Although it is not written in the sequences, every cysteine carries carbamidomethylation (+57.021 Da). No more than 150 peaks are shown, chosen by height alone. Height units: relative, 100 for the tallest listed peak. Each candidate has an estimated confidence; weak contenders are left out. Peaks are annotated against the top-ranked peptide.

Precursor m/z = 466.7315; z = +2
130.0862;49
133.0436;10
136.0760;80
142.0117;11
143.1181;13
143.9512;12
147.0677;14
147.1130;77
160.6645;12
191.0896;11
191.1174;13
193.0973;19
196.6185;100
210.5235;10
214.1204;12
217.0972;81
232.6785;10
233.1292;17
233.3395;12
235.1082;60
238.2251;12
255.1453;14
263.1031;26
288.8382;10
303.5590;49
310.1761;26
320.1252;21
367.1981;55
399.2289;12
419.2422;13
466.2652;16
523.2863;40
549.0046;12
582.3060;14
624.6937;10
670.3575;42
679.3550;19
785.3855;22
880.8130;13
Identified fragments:
- 136.0760: imm Y
- 147.1130: y1
- 235.1082: a2
- 367.1981: y3
- 130.0862: y1-17
- 670.3575: y6
- 523.2863: y5
- 310.1761: y2
- 263.1031: b2
- 785.3855: y7
- 320.1252: internal DFG
- 214.1204: internal GVG
Possible peptides: {"FDFGVGYK": "confident, 99%"}
Molecular formula: C46H61N9O12
Calculated monoisotopic mass: 931.4440 Da
Error: +4.8 ppm
Intensity explained: 49%
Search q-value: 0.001
From protein: ADAM metallopeptidase with thrombospondin type 1 motif 3 (ADAMTS3, A0A9L0TD69)
Protein's organism: Equus caballus
Order not fixed by the main ion series: G4-V5

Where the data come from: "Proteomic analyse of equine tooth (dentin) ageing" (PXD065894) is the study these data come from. The sample was obtained from Equus caballus. Sample conditions: material: dentin. Proteins were cut into peptides with trypsin. Acquisition instrument: Q Exactive HF.